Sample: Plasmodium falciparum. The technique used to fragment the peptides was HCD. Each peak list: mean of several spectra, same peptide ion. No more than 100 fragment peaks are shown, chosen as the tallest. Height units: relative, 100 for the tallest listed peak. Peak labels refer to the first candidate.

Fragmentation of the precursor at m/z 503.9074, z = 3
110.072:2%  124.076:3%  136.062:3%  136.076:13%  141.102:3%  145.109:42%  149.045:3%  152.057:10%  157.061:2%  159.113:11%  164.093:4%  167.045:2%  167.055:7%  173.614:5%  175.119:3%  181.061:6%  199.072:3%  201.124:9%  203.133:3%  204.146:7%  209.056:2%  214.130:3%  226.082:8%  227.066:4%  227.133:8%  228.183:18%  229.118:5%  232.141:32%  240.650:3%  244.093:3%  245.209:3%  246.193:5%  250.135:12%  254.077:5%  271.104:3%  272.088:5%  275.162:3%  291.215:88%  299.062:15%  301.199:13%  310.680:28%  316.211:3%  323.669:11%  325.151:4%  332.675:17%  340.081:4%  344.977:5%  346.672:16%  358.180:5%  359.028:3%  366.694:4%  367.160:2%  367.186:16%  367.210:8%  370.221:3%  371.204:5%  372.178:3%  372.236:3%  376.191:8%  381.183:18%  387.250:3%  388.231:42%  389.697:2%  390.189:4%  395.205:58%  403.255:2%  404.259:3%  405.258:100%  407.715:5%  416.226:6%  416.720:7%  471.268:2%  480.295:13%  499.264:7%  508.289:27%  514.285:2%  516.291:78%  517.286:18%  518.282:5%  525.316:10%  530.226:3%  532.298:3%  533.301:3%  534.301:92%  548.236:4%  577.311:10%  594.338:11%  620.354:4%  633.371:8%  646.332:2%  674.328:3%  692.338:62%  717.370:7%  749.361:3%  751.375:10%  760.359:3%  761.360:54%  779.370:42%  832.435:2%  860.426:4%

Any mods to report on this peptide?
Yes. To be listed: an iTRAQ 4-plex tag on the N-terminus, phosphorylation on S4 and an iTRAQ 4-plex tag on K10.

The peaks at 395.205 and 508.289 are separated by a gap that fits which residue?
The separation is 113.084, consistent with leucine or isoleucine (L/I) at residue mass 113.084.

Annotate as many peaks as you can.
* 291.22 = y1 +K(+144.10)
* 405.26 = y2 +N
* 203.13 = y2++
* 534.30 = y3 +E
* 633.37 = y4 +V
* 232.14 = b1 +(+144.10)-S
* 395.21 = b2 +Y
* 508.29 = b3 +I
* 387.25 = y2-H2O
* 388.23 = y2-NH3
* 516.29 = y3-H2O
* 577.31 = b4-H3PO4
* 692.34 = b5-H3PO4
* 779.37 = b6-H3PO4
* 204.15 = a1
* 367.21 = a2
* 480.30 = a3
* 201.12 = int VE-CO
* 226.08 = int EN-H2O
* 229.12 = int VE
* 244.09 = int EN
* 136.08 = Imm-Y
* 145.11 = tag ion
* 517.29 = y3-H2O M+1
* 518.28 = y3-H2O M+2

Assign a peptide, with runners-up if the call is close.
(+144.10)-SYIS(+79.97)DSVENK(+144.10) [high]

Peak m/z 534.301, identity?
The signal at m/z 534.301 is annotated y3: the last 3 residues (ENK), charge 1+.

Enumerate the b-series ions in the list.
b1, b2 and b3.